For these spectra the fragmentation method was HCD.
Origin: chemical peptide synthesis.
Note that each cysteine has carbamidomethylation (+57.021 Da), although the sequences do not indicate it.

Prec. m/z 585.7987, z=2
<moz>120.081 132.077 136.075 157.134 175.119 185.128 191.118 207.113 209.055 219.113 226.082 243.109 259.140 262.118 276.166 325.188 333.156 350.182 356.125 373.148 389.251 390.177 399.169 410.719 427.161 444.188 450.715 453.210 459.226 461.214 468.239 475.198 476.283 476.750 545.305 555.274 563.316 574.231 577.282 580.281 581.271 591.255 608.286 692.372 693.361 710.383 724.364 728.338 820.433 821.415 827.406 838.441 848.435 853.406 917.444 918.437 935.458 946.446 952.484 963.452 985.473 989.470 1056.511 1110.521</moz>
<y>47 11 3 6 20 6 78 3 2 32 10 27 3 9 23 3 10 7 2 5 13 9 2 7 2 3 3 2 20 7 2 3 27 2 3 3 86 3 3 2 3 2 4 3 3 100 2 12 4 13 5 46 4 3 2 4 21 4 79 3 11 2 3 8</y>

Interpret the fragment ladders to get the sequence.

Taking the precursor at m/z 585.7987 with its charge of 2+, we get a neutral mass of 1169.583 Da.

The y ions, taken from the C-terminus, build up from water plus a proton (19.018):
y1 175.119: +156.101 = R
y2 276.166: +101.047 = T
y3 389.251: +113.085 = L/I
y4 476.283: +87.032 = S
y5 563.316: +87.033 = S
y6 710.383: +147.067 = F
y7 838.441: +128.058 = Q
y8 952.484: +114.043 = N
MH+ exceeds the last y ion by 218.11, corresponding to perhaps A + F (order unknown)

b series read N-terminus first; origin at a proton (1.007):
b2 219.113: +218.106 = perhaps A + F (order unknown)
b3 333.156: +114.043 = N
b4 461.214: +128.058 = Q
b5 608.286: +147.072 = F

Combined: (218.106 Da)NQFSSLTR. These steps give only the mass of each gap. I and L are not distinguished.

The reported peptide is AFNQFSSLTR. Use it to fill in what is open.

218.106: AF, 218.106 by calculation
Calculated mass 1169.583 Da; observed 1169.583 Da.

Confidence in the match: 99%
Marked peaks: Imm-F = 120.081; y1 = 175.119; a2 = 191.118; b2 = 219.113; internal NQ = 243.109; y2-NH3 = 259.140; internal FN = 262.118; y2 = 276.166; b3 = 333.156; y3 = 389.251; internal FNQ = 390.177; y7-H2O 2+ = 410.719; b4-NH3 = 444.188; b4 = 461.214; y4 = 476.283; y8 2+ = 476.750; y5-H2O = 545.305; y5 = 563.316; p-NH3 2+ = 577.282; b5-NH3 = 591.255; b5 = 608.286; y6-H2O = 692.372; y6-NH3 = 693.361; y6 = 710.383; y7-H2O = 820.433; y7-NH3 = 821.415; y7 = 838.441; y8-NH3 = 935.458; y8 = 952.484